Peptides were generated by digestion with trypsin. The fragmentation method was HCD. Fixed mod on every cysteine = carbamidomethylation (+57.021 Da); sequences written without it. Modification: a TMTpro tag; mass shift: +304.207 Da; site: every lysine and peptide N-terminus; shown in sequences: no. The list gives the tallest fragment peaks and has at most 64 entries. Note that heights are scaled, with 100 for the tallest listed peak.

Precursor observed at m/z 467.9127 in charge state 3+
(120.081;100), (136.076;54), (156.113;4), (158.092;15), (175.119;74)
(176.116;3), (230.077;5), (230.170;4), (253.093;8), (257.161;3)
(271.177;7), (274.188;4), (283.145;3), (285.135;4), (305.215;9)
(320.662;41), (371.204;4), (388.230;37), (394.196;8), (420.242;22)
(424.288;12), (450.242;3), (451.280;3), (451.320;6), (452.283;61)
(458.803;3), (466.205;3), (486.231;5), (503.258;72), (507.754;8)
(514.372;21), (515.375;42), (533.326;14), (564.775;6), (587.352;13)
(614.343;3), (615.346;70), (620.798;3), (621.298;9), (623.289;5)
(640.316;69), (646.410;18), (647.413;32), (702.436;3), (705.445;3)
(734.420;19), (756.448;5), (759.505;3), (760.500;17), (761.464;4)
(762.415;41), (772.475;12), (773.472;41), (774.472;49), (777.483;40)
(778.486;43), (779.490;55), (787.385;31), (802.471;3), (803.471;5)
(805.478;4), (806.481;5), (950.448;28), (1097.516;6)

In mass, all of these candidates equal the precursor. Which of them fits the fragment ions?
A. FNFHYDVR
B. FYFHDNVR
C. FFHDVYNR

Best fit: B
In terms of matched b and y ions, the counts are 5 for A, 15 for B and 3 for C.

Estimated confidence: secure, 99%
Fragment ions: immonium F at 120.081 | immonium Y at 136.076 | y1-17 at 158.092 | y1 at 175.119 | int. DN at 230.077 | int. HD at 253.093 | y2-17 at 257.161 | y2 at 274.188 | int. FH at 285.135 | cleaved tag at 305.215 | y5(2+) at 320.662 | y3-17 at 371.204 | y3 at 388.230 | y6(2+) at 394.196 | a1 at 424.288 | b4(2+) at 450.242 | b1 at 452.283 | int. HDNV at 466.205 | y4-17 at 486.231 | y4 at 503.258 | b5(2+) at 507.754 | b6(2+) at 564.775 | a2 at 587.352 | b2 at 615.346 | y5-17 at 623.289 | y5 at 640.316 | a3 at 734.420 | b3 at 762.415 | y6 at 787.385 | y7 at 950.448